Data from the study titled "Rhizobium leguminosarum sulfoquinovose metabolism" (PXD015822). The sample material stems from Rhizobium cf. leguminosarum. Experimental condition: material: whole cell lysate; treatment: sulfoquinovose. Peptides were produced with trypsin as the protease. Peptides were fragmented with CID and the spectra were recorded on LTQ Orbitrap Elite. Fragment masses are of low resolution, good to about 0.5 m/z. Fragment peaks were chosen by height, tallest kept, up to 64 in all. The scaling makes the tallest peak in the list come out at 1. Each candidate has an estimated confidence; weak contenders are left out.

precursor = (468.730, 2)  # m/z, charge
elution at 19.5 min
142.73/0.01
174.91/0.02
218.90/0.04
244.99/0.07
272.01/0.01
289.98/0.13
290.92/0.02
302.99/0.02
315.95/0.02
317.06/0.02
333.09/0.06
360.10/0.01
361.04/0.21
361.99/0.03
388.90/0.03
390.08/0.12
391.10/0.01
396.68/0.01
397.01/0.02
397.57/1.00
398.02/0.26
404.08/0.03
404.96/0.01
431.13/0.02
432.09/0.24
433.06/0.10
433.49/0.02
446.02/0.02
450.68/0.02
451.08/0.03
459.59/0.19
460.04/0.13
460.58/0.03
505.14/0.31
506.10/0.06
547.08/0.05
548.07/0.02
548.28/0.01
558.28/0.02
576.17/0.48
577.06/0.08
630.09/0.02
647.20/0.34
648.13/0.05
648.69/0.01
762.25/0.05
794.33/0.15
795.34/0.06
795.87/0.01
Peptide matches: {"AAFAADSQR": 0.99}
Matched intensity: 79% | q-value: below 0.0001
What each peak is: y1 = 174.91 | b3 = 289.98 | y2 = 302.99 | a4 = 333.09 | b4 = 361.04 | b4 13C = 361.99 | y3 = 390.08 | y3 13C = 391.10 | y7(2+) = 397.57 | a5 = 404.08 | b5 = 432.09 | parent-18(2+) = 459.59 | y4 = 505.14 | y4 13C = 506.10 | b6 = 547.08 | b6 13C = 548.07 | y5 = 576.17 | y5 13C = 577.06 | y6 = 647.20 | y6 13C = 648.13 | b8 = 762.25 | y7 = 794.33 | y7 13C = 795.34